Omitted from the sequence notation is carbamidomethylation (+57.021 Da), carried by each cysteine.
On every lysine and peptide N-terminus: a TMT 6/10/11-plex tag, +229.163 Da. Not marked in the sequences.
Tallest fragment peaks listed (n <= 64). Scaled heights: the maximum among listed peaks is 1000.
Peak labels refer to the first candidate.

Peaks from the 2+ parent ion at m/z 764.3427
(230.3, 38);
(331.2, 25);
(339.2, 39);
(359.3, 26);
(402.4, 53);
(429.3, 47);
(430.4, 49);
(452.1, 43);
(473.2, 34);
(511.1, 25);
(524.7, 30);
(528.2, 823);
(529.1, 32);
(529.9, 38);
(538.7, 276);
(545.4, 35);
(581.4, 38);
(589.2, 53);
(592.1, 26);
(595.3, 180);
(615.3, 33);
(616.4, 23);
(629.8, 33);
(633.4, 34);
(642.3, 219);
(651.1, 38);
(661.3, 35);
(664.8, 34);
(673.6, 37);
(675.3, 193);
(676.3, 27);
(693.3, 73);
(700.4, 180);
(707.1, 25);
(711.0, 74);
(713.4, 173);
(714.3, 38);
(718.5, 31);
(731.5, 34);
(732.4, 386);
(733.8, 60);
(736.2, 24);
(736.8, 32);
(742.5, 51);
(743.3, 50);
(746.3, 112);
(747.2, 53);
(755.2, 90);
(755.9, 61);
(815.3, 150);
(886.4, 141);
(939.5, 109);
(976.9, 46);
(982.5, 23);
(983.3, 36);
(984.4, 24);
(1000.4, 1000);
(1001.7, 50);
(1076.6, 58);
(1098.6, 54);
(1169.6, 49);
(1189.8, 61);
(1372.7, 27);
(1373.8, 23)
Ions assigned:
331.2  a1
339.2  y2
359.3  b1
402.4  a2
430.4  b2
452.1  y3
538.7  b8²⁺
589.2  y4
595.3  b9²⁺
642.3  b4
675.3  b10²⁺
700.4  y5-H2O
713.4  b5
714.3  b5 13C
755.2  parent-H2O²⁺
815.3  y6
886.4  y7
939.5  b7
1076.6  b8
1169.6  y10
Candidate peptides: {"EAPDAPEHLCC": "99%"}
Mods: only the fixed ones
Source protein: N-acetyl-D-glucosamine kinase (PAPYR_4135, A0ABQ8UMP5)
Protein's organism: Paratrimastix pyriformis

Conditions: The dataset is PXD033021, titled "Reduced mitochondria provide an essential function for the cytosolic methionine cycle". This one is from Paratrimastix pyriformis. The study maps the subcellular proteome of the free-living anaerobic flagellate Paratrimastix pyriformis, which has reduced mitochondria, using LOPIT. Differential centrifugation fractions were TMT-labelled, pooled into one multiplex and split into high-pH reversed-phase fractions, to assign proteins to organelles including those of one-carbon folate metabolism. Digested with trypsin. MS2 spectra: CID, acquired on Orbitrap Fusion. Fragments were measured at unit resolution, so match them within 0.5 m/z.